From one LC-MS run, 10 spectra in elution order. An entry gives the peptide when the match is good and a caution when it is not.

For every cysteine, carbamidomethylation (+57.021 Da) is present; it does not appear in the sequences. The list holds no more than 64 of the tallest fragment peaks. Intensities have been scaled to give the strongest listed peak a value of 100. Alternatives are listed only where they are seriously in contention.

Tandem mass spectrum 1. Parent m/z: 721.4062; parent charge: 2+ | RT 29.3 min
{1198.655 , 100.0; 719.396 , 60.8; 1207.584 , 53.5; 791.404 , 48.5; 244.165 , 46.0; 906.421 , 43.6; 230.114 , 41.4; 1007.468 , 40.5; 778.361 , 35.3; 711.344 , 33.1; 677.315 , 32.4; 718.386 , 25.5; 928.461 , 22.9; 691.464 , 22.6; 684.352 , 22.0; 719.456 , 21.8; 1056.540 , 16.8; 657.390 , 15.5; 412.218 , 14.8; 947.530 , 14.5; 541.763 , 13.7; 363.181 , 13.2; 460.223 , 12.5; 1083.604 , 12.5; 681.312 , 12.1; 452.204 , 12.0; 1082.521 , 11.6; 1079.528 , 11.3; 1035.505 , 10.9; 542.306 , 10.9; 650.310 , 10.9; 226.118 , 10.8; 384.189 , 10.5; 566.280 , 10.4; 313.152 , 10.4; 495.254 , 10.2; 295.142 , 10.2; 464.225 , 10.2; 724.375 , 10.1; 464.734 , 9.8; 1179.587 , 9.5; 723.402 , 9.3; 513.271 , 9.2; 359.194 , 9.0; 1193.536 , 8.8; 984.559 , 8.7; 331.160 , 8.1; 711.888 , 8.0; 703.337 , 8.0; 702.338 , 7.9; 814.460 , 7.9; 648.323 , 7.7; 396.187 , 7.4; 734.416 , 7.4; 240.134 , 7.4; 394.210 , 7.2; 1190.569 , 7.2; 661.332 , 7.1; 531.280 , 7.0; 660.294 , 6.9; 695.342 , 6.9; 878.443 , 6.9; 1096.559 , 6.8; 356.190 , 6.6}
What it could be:
  VSAVHNVYVSPLR at M+1: 35%
Observed mass: 1440.798 Da (M+1 peak)
Fragment ions: 240.134 (b3-H2O) | 359.194 (y6-NH3 2+) | 711.888 (precursor-H2O 2+) | 734.416 (y6) | 947.530 (y8) | 1056.540 (b10)

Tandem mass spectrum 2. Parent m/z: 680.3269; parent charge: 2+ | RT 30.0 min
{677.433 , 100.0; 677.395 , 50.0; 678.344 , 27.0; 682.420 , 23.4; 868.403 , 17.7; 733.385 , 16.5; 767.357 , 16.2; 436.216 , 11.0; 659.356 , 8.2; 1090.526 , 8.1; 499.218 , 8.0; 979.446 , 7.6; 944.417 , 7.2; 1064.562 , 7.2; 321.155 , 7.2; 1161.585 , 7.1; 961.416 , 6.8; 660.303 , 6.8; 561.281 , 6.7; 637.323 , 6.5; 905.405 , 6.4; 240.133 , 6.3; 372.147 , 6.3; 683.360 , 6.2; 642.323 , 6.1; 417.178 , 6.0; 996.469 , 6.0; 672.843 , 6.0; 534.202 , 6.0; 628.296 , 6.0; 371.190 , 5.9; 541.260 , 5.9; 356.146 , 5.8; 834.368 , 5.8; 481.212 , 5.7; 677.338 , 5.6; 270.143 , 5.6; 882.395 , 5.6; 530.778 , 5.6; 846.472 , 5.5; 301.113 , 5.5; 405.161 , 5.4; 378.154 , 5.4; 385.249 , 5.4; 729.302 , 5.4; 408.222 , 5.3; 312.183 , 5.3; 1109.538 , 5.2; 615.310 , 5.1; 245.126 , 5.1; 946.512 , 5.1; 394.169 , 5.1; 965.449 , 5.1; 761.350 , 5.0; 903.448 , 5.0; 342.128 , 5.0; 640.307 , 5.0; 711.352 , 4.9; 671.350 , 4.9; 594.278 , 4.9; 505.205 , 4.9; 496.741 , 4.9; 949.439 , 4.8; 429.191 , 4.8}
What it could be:
  YSLQTPESSGYK: 90%
Molecular formula: C60H90N14O22 | Precursor mass error: +2.8 ppm | Bond coverage: 5 of 11 | Observed mass: 1358.639 Da
Fragment ions: 436.216 (y4-H2O) | 541.260 (y5) | 767.357 (y7) | 868.403 (y8) | 979.446 (y9-NH3) | 996.469 (y9) | 1109.538 (y10)

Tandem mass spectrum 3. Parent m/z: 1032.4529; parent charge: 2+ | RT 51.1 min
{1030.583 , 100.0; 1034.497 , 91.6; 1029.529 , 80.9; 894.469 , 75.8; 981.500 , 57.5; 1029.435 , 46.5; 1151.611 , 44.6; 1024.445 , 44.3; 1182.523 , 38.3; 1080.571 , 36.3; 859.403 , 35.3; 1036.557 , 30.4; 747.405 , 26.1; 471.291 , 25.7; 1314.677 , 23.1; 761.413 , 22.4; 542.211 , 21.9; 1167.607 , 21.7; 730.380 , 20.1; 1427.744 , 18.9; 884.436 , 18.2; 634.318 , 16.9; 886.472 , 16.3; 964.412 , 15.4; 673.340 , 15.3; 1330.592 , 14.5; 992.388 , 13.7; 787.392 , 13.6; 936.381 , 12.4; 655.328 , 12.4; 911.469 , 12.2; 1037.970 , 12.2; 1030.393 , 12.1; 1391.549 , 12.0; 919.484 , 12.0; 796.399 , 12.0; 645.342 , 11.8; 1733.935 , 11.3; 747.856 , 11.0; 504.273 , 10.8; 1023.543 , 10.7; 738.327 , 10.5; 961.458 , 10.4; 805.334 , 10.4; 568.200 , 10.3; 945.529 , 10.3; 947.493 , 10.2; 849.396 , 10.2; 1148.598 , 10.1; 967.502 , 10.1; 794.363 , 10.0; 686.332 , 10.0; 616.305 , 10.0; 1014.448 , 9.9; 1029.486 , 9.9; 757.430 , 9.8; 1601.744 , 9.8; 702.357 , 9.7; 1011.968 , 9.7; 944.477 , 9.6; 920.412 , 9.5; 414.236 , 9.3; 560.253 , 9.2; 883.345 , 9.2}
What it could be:
  TDLETLPDSGN[Deamidated]GGSNESVAAE: 50%
  TDLETLPDSGNGGSN[Deamidated]ESVAAE: 5%
Observed mass: 2062.891 Da
Fragment ions (best match): 560.253 (b5) | 645.342 (a6) | 655.328 (b6-H2O) | 673.340 (b6) | 920.412 (y10) | 1029.486 (b10) | 1391.549 (y15)

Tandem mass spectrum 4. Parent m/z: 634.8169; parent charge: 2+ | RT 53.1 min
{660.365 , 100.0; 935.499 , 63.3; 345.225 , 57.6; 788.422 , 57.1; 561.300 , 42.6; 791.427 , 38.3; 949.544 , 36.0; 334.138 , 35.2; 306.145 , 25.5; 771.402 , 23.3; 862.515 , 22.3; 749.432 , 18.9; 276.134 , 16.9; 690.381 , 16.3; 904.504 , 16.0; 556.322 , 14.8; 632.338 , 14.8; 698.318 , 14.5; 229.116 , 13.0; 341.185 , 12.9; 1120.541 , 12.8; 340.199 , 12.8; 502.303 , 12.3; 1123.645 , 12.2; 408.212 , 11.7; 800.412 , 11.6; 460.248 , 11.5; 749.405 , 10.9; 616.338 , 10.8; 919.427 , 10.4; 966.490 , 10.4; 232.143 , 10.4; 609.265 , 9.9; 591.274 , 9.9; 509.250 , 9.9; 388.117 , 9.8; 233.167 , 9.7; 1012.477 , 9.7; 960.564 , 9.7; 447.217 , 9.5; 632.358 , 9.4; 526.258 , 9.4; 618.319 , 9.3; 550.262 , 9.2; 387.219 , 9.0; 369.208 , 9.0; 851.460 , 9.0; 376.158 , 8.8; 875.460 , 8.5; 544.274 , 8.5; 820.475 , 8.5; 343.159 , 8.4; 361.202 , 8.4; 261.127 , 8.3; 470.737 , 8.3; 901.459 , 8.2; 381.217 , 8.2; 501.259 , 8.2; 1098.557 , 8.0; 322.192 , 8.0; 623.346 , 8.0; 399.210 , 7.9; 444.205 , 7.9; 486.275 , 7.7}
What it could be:
  [Delta:H(2)C(2)]-SGYFQVTDLGR: 85%
Precursor mass error: -0.4 ppm | Bond coverage: 8 of 10 | Observed mass: 1267.619 Da
Fragment ions: 229.116 (internal DL) | 232.143 (y2) | 276.134 (internal FQ) | 306.145 (a3) | 334.138 (b3) | 345.225 (y3) | 444.205 (internal QVTD) | 460.248 (y4) | 544.274 (y5-NH3) | 561.300 (y5) | 609.265 (b5) | 660.365 (y6) | 771.402 (y7-NH3) | 788.422 (y7) | 935.499 (y8) | 1098.557 (y9)

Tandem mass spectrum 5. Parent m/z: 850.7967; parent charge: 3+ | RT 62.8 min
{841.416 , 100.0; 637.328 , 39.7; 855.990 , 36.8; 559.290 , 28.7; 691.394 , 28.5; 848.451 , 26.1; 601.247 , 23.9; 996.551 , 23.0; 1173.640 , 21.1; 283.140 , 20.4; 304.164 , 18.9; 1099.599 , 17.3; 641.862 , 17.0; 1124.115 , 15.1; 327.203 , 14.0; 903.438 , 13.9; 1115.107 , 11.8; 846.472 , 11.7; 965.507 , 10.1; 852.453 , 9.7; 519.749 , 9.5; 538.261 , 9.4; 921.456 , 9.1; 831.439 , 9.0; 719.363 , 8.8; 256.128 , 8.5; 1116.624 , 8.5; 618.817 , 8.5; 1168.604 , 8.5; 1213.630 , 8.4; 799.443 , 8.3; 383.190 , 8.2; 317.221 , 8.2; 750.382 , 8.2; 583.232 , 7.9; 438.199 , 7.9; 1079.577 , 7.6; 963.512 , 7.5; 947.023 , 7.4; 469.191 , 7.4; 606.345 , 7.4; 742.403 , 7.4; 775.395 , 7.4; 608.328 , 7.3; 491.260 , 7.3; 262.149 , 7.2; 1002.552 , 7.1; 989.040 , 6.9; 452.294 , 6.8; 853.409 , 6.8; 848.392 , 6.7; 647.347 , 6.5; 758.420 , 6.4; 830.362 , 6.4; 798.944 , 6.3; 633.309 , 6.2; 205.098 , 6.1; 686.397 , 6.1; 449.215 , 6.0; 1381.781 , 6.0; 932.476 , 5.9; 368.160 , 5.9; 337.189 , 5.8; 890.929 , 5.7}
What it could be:
  ILRPGLAITEM[Oxidation]AVSQLPGQPSAVW: 85%
Molecular formula: C115H188N30O33S | Precursor mass error: +0.3 ppm | Bond coverage: 8 of 23 | Observed mass: 2549.368 Da
Fragment ions: 205.098 (y1) | 256.128 (internal PSA) | 283.140 (internal PGQ) | 304.164 (y2) | 538.261 (internal PGQPSA) | 559.290 (y5) | 606.345 (b11 2+) | 641.862 (b12 2+) | 691.394 (b13 2+) | 798.944 (b15 2+) | 799.443 (b15 2+ isotope) | 841.416 (y8) | 846.472 (b16-H2O 2+) | 996.551 (b19 2+) | 1079.577 (b21-H2O 2+) | 1115.107 (b22-H2O 2+) | 1124.115 (b22 2+) | 1173.640 (b23 2+) | 1381.781 (b13)

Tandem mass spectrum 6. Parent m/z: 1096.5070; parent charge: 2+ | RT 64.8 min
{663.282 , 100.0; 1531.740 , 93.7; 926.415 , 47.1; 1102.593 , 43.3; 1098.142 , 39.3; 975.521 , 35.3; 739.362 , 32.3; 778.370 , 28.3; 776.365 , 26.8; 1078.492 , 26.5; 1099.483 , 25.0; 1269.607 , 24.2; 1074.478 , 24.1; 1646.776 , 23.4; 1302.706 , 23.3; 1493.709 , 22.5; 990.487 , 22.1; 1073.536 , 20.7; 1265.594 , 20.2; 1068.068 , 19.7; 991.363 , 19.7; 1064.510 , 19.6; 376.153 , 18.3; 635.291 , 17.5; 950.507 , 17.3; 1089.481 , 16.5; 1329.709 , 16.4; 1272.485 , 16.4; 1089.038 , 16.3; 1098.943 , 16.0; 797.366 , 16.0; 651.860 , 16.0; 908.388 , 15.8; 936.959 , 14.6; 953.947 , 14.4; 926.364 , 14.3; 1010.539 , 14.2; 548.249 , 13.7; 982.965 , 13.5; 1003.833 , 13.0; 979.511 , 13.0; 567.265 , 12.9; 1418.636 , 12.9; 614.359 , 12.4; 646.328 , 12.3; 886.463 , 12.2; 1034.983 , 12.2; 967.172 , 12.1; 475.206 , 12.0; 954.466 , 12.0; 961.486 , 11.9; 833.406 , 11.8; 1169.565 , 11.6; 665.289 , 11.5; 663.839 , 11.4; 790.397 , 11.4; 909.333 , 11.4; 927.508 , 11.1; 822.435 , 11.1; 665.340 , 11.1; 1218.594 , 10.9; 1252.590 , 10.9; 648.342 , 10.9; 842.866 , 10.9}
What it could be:
  GDPADLEVEPM[Oxidation]FEVGEWVR at M+1: 55%
Observed mass: 2190.999 Da (M+1 peak)
Fragment ions: 646.328 (y5) | 797.366 (b8) | 908.388 (b9-H2O) | 926.415 (b9) | 1265.594 (y10) | 1493.709 (y12)

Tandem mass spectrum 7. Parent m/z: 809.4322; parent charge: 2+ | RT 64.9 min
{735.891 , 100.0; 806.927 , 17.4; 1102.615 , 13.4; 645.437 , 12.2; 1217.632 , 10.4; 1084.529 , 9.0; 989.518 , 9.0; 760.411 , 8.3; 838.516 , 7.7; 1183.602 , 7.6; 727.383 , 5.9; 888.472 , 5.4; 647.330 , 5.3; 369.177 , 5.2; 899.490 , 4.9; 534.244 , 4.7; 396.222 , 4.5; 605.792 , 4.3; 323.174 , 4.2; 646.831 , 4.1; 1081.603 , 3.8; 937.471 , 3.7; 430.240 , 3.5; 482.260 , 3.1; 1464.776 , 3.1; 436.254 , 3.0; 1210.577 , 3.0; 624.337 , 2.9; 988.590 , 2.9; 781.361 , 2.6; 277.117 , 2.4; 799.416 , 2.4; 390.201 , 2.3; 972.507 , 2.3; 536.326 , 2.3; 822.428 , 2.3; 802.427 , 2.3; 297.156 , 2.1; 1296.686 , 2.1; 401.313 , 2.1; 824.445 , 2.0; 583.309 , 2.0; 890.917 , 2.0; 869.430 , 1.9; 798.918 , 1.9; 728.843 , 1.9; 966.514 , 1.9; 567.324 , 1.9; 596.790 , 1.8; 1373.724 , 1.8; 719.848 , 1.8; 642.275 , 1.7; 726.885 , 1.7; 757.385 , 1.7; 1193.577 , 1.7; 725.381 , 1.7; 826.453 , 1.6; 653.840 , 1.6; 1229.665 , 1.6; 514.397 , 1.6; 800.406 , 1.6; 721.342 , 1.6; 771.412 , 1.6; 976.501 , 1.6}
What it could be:
  [Delta:H(2)C(2)]-SYIFNEPIVVSPAR: 30%
Observed mass: 1616.850 Da
Fragment ions: 277.117 (b2) | 390.201 (b3) | 430.240 (y4) | 838.516 (y8) | 1081.603 (y10)

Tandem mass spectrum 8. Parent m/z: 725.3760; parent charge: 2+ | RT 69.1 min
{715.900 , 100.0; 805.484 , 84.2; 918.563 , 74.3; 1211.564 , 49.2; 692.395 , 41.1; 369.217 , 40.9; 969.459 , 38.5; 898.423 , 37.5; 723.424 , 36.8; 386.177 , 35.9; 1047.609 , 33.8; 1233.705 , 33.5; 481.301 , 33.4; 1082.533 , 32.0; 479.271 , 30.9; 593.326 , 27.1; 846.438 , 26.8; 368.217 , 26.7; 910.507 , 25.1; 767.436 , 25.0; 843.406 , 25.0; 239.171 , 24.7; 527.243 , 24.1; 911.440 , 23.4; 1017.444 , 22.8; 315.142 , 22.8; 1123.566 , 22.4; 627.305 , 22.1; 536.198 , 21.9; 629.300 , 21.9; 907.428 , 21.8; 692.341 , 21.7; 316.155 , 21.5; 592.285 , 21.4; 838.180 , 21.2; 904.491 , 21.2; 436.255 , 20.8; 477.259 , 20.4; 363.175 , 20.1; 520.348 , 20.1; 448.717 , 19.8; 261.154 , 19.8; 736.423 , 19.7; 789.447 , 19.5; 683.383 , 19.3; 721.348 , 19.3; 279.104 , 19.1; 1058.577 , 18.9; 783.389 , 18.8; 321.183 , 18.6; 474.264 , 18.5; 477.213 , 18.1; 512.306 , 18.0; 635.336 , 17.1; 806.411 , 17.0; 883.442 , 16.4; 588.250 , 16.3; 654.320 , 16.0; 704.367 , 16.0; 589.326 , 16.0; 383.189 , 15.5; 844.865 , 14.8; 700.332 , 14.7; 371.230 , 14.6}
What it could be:
  [Delta:H(2)C(2)]-VLELADEYGLSSK: 80%
Observed mass: 1448.737 Da
Fragment ions: 239.171 (b2) | 321.183 (y3) | 368.217 (b3) | 383.189 (y7-H2O 2+) | 474.264 (y5-NH3) | 481.301 (b4) | 654.320 (y12-NH3 2+) | 783.389 (y7) | 898.423 (y8) | 969.459 (y9) | 1082.533 (y10) | 1211.564 (y11)

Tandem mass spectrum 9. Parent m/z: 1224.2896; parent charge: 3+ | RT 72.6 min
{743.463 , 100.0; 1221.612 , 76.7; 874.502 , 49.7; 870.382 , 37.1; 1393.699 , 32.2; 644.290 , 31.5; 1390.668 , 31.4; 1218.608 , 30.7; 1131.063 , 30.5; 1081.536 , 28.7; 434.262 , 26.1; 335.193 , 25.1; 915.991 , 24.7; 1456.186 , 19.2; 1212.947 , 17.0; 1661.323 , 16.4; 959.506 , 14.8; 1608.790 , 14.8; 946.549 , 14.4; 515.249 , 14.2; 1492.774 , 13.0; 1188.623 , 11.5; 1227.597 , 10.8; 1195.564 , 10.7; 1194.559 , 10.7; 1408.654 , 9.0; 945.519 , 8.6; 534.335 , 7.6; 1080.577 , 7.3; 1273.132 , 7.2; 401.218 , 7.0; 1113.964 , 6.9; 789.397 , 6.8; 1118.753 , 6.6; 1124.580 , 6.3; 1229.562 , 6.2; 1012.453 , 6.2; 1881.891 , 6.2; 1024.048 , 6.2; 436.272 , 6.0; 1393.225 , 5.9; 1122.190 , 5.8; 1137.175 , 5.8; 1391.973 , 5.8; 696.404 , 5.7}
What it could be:
  ATQVDEPEPQVDVSLGASGP[Oxidation]ALVGEDFAMPIVVTSK at M+1: 55%
  ATQVDEPEP[Oxidation]QVDVSLGASGPALVGEDFAMPIVVTSK at M+1: 35%
The site of the modification is ambiguous.
Observed mass: 3669.847 Da (M+1 peak)
Fragment ions (best match): 335.193 (y3) | 434.262 (y4) | 515.249 (b5) | 644.290 (b6) | 743.463 (y7) | 870.382 (b8) | 874.502 (y8) | 1194.559 (b11) | 1195.564 (b11 isotope) | 1390.668 (b13-H2O) | 1393.699 (y13) | 1408.654 (b13) | 1492.774 (y14) | 1608.790 (b15)

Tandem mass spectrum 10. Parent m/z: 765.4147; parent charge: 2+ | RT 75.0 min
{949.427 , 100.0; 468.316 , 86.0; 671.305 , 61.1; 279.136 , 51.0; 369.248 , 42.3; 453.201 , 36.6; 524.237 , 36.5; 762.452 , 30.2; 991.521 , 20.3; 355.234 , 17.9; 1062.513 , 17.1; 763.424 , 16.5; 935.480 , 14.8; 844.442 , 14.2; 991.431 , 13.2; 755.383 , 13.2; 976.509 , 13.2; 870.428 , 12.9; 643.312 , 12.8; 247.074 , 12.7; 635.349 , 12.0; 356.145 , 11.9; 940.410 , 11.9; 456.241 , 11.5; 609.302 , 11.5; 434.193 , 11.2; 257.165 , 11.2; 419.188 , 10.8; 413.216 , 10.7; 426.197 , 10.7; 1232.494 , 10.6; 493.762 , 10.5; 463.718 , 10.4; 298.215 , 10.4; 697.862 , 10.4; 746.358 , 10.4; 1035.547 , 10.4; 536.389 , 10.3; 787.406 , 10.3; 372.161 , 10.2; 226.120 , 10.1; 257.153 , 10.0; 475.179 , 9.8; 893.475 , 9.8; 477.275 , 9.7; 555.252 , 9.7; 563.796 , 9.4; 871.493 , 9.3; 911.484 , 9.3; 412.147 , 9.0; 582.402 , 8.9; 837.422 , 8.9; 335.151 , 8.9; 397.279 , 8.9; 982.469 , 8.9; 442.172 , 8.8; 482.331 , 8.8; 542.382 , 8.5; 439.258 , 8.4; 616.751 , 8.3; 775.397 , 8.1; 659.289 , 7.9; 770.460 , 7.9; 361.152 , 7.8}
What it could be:
  ALLAVLPPEEAFPY: 70%
Observed mass: 1528.815 Da
Fragment ions: 279.136 (y2) | 298.215 (b3) | 356.145 (internal PEE) | 369.248 (b4) | 397.279 (internal LLAV) | 426.197 (y3) | 468.316 (b5) | 524.237 (internal PPEEA) | 671.305 (internal PPEEAF) | 949.427 (y8) | 1062.513 (y9)

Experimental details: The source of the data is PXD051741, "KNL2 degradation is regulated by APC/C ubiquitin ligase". The sample comes from Arabidopsis thaliana. The study asks how the kinetochore protein KNL2 is degraded in Arabidopsis and tests the role of the APC/C ubiquitin ligase. Tagged KNL2 was affinity-purified from Arabidopsis suspension cells, and the co-purified proteins were identified by gel-based LC-MS/MS to find interaction partners, including ubiquitin-pathway proteins. The sample: extract: IgG bead affinity purification, in-gel tryptic digest. Peptides were produced with trypsin as the protease. Run on maXis.